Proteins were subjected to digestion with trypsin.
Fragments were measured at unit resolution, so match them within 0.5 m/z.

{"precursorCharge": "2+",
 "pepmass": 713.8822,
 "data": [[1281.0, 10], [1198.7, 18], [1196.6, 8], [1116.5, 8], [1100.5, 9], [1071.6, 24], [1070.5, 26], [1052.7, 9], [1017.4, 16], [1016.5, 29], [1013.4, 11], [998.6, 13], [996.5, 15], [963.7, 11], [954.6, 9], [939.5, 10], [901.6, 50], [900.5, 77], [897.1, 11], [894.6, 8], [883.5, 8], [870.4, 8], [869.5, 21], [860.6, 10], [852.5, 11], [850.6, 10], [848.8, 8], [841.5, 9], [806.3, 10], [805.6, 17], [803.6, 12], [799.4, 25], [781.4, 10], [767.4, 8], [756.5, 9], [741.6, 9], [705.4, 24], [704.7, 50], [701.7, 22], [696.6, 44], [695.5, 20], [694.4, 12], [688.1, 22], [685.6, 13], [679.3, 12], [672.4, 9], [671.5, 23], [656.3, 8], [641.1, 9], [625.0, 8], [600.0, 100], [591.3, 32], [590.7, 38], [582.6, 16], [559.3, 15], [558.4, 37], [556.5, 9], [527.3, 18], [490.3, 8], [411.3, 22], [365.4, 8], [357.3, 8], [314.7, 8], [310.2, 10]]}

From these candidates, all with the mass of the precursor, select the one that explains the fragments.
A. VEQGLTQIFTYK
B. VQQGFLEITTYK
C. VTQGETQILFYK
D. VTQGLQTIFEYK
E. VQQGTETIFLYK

A
Matched ions (b and y): 16 for A, 7 for B, 2 for C, 3 for D and 4 for E.

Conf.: secure
Peak annotations:
m/z 600.0: y10++
m/z 900.5: y7
m/z 704.7: p-H2O++
m/z 901.6: y7 isotope
m/z 558.4: y4
m/z 1016.5: b9
m/z 1070.5: y9
m/z 799.4: y6
m/z 671.5: y5
m/z 411.3: y3
m/z 869.5: b8
m/z 527.3: b5
m/z 1198.7: y10
m/z 1017.4: b9 isotope
m/z 559.3: y4 isotope
m/z 998.6: b9-H2O
m/z 852.5: b8-NH3
m/z 310.2: y2
m/z 781.4: y6-H2O
m/z 672.4: y5 isotope
m/z 1100.5: b10-NH3
m/z 756.5: b7
m/z 841.5: a8
m/z 870.4: b8 isotope
m/z 357.3: b3
m/z 883.5: y7-NH3